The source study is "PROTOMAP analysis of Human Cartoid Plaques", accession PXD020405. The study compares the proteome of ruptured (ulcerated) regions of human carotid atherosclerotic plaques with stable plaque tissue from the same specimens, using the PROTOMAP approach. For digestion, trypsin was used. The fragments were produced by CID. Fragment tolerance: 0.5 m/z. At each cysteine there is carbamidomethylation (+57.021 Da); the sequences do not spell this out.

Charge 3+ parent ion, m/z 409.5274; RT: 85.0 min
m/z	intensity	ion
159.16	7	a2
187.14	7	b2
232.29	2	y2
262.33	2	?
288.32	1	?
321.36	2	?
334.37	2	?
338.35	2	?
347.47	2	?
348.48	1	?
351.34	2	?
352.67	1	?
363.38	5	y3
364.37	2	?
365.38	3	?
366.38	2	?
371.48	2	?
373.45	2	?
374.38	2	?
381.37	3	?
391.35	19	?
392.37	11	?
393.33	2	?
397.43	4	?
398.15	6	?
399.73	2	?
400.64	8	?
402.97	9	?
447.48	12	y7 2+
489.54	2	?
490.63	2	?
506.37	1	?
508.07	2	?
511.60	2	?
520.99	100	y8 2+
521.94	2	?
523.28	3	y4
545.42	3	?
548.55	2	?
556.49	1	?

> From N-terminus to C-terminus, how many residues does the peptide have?
The peptide is 10 residues long.

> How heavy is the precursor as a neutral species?
Neutral mass = 3 × (m/z − 1.00728) = 1225.560 Da.

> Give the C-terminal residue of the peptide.
R = arginine.

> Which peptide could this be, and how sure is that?
DAFKIECMGR (prob. 0.99)

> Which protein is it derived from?
Filamin-binding LIM protein 1 (FBLIM1, Q8WUP2), residues 317 to 326.

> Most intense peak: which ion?
At m/z 520.99 the ion is y8 2+, which denotes the last 8 residues (FKIECMGR), charge 2+.

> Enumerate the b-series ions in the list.
b2.